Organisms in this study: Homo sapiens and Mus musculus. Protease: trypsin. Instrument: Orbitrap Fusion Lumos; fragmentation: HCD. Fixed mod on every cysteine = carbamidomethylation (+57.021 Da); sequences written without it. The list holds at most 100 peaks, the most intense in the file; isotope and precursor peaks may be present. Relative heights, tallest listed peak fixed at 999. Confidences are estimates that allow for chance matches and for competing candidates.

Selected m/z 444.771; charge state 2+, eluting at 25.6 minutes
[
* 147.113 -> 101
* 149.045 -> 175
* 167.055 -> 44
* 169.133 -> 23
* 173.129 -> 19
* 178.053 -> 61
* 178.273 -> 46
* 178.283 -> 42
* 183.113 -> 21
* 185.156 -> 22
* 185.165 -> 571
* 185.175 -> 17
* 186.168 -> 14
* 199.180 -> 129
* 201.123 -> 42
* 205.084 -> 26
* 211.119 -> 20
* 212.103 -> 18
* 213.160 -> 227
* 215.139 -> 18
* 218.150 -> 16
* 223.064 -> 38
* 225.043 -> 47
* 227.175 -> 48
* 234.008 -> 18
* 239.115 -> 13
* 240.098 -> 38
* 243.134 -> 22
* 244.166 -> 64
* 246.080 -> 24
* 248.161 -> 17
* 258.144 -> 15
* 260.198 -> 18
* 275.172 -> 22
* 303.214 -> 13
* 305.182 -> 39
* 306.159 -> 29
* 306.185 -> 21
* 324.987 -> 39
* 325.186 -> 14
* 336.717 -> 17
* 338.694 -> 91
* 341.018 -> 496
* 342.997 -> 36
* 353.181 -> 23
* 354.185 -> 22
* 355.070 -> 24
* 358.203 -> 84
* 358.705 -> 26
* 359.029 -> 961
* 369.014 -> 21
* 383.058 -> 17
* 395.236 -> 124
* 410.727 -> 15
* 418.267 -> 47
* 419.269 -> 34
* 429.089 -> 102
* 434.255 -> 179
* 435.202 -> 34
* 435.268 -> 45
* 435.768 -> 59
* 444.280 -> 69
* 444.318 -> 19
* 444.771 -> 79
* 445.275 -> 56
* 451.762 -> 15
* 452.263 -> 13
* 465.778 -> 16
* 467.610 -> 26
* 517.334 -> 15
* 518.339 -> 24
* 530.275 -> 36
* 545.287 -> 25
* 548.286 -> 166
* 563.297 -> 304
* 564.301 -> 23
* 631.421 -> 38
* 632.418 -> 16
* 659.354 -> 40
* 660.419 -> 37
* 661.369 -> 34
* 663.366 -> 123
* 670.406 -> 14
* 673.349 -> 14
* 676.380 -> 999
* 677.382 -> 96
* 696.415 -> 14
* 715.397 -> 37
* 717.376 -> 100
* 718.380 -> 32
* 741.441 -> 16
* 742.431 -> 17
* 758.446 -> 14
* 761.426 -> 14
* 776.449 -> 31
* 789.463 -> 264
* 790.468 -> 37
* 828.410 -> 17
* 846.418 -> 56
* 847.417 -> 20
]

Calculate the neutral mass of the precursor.
887.527 Da, i.e. (m/z − 1.00728) × 2.

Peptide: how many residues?
The peptide is 7 residues long.

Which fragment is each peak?
ion	m/z
y1	147.113
y2	303.214
y3	434.255
y4	563.297
y5	676.380
y5^2+	338.694
y6	789.463
y6^2+	395.236
b2	213.160
b6	742.431
y4-18	545.287
y5-17	659.354
a2	185.165
precursor-18^2+	435.768
precursor^2+	444.771
int. LL-28	199.180
int. LE-28	215.139
int. LL	227.175
int. LE	243.134
int. LEMR	530.275
a2 isotope	186.168
precursor^2+ isotope	445.275
y4 isotope	564.301
y5 isotope	677.382
y6 isotope	790.468

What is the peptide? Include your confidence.
VLLEMRK
Chance of being right: 99%
Next best: none found